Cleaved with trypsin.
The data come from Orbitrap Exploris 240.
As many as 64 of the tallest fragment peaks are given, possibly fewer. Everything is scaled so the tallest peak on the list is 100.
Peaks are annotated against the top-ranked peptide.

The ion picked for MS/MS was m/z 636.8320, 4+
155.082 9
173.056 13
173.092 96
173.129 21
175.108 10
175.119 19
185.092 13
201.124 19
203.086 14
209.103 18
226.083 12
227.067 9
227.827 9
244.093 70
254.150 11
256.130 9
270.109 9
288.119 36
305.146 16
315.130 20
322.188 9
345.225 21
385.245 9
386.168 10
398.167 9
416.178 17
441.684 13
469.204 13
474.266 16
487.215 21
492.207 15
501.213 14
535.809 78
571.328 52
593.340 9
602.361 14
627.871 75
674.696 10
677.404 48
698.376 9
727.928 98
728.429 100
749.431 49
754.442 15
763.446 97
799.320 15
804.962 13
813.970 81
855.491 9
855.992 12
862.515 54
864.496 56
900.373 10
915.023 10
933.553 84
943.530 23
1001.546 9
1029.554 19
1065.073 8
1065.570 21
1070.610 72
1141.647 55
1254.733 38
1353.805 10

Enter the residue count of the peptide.
It has 25 residues.

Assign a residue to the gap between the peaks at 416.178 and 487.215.
The gap comes to 71.037. The residue that fits is alanine (A), residue mass 71.037.

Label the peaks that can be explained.
ion	m/z
y1 +R	175.119
y3 +GL	345.225
y4 +E	474.266
y5 +K	602.361
y6 +F	749.431
y7 +I	862.515
y8 +A	933.553
y9 +H	1070.610
y9²⁺	535.809
y10 +A	1141.647
y10²⁺	571.328
y11 +L	1254.733
y11²⁺	627.871
y12 +V	1353.805
y12²⁺	677.404
y13²⁺ +T	727.928
y14²⁺ +A	763.446
y15²⁺ +T	813.970
y16²⁺ +T	864.496
y17²⁺ +T	915.023
y18²⁺ +G	943.530
y20²⁺ +GD	1029.554
y21²⁺ +A	1065.073
b2 +TA	173.092
b3 +D	288.119
b4 +Q	416.178
b5 +A	487.215
y14-H2O²⁺	754.442
y15-H2O²⁺	804.962
y16-H2O²⁺	855.491
b2-H2O	155.082
b3-H2O	270.109
b4-H2O	398.167
b5-H2O	469.204
b9-H2O	799.320
b10-H2O	900.373
int GD	173.056
int TV-CO	173.129
int TV	201.124
int AH	209.103
int DQ	244.093
int ADQ	315.130
int LAH	322.188
int ATVL	385.245
int ADQA	386.168
y13²⁺ M+1	728.429
y16-H2O²⁺ M+1	855.992
y21²⁺ M+1	1065.570

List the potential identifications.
{"TADQAGDGTTTATVLAHAIFKEGLR": 0.99}

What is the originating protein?
Chaperonin GroEL (groEL, O69289), residues 80 to 104.

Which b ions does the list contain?
b2, b3, b4 and b5.